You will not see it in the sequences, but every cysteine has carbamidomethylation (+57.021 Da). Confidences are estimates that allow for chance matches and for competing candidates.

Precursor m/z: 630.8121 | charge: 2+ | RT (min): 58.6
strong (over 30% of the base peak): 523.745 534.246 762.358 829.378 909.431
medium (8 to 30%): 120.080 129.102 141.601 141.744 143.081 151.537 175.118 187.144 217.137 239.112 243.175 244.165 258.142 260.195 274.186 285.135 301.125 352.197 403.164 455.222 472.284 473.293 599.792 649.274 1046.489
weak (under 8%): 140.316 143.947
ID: LTHFLDQCAR [near certain, 99%]
Mods: only the fixed ones
Elemental formula: C54H85N17O16S
Mass error: +1.2 ppm
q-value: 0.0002
Protein: FH1/FH2 domain-containing protein 1 (FHOD1, Q9Y613)
Location: 929-938
Species: Homo sapiens
Observed mass: 1259.610 Da
Annotation: 175.118 y(1)+; 534.246 y(4)+; 649.274 y(5)+; 762.358 y(6)+; 909.431 y(7)+; 455.222 y(7)++; 1046.489 y(8)+; 523.745 y(8)++; 352.197 b(3)+; 187.144 a(2)+; 239.112 int(TH); 285.135 int(HF); 120.080 immonium F

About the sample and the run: The biological material was derived from Homo sapiens. The sample: strain: HEK293T; material: cells; genotype: 3x-FLAG-viperin overexpression; treatment: anti-FLAG pull-down; extract: anti-FLAG immunoprecipitation. Protein cleavage by trypsin. Precursors were fragmented using HCD; instrument: Orbitrap Fusion.